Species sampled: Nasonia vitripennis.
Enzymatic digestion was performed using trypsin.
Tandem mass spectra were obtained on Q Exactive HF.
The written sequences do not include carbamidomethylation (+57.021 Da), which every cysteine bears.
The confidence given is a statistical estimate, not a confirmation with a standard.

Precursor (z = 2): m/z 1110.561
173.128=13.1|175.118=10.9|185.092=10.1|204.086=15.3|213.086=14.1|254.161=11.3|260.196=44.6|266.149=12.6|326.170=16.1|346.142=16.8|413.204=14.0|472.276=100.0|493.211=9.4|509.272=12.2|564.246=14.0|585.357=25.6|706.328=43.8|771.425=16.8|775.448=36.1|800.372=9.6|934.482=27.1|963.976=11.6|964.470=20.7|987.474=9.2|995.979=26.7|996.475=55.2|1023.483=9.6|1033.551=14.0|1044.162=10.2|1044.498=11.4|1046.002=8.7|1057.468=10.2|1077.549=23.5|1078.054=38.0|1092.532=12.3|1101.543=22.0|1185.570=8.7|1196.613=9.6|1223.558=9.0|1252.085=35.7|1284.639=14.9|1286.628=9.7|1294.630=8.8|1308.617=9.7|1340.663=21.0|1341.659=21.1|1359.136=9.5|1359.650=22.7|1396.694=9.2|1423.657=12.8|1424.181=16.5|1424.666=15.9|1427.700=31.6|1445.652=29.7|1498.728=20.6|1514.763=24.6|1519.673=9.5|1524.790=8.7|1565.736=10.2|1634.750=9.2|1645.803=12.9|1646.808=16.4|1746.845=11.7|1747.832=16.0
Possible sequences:
1. RPPVPLDWNNLPDGVAGCSR [low]
Precursor neutral mass: 2219.107 Da
Annotated peaks: y(1) (175.118); b(2) (254.161); y(7) (706.328); b(7) (775.448); b(19) 2+ (1023.483); prec-H2O 2+ (1101.543); y(13) (1445.652); b(13) (1514.763)
Further peaks fit a co-eluting peptide: KVPTM[+15.9949]FASGSYVYGELPDLK, 2+, precursor 1109.56. Ions: y(2) (260.196); y(4) (472.276); y(5) (585.357); y(7) (771.425); y(8) (934.482); y(9) (1033.551); y(10) (1196.613); y(12) (1340.663); y(13) (1427.700); y(14) (1498.728); y(15) (1645.803); b(16) (1746.845)